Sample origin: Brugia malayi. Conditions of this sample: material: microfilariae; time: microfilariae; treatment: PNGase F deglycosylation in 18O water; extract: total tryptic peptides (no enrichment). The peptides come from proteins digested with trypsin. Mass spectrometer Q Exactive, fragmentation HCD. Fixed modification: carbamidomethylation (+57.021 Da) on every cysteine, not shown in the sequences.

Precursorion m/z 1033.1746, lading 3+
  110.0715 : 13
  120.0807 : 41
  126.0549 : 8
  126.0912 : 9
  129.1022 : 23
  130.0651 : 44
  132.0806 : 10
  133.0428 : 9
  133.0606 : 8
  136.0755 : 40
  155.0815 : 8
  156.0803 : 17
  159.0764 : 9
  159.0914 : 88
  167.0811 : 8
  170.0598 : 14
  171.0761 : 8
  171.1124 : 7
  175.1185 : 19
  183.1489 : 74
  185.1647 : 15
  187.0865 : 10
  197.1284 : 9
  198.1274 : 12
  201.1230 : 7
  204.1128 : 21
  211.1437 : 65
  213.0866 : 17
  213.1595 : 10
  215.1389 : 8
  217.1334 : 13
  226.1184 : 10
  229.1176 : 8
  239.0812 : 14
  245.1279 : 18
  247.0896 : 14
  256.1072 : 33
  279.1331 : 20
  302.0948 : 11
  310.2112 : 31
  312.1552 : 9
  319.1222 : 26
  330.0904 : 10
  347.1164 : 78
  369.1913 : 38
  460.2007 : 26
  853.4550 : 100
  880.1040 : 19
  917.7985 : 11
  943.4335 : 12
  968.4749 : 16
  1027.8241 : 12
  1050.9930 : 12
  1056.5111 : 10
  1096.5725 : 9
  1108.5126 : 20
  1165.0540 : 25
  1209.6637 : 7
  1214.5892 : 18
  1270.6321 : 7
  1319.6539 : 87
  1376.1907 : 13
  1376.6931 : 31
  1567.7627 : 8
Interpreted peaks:
* 175.1185 = y1+
* 853.4550 = y7+
* 968.4749 = y8+
* 1096.5725 = y9+
* 1209.6637 = y10+
* 1050.9930 = y18++
* 1108.5126 = y19++
* 1165.0540 = y20++
* 1319.6539 = y23++
* 880.1040 = y23+++
* 1376.1907 = y24++
* 917.7985 = y24+++
* 347.1164 = b2+
* 460.2007 = b3+
* 1056.5111 = b18-H2O++
* 319.1222 = a2+
* 159.0764 = int GT
* 171.1124 = int GL
* 183.1489 = int LP-CO
* 185.1647 = int IV-CO
* 201.1230 = int LD-CO
* 211.1437 = int LP
* 213.0866 = int DP
* 213.1595 = int IV
* 217.1334 = int PF-CO
* 229.1176 = int LD
* 245.1279 = int PF
* 310.2112 = int PIV
* 120.0807 = imm. F
* 133.0428 = imm. C(cam)
* 136.0755 = imm. Y
* 159.0914 = imm. W
* 1376.6931 = y24++ iso1
Putative peptide: WCLPIVLDCGTDSEELLKDPFYTGLR
Estimated confidence: good
Molecular formula: C139H213N33O43S2
Backbone bonds with an ion: 10 of 25
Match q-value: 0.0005
Protein: Malic enzyme (Bma-men-1.1, A0A4E9FFV8)
Position in protein: 202-227
Observed mass: 3096.502 Da
Order not fixed by the main ion series: W1-C2, P4-V6, C9-L16, P20-L25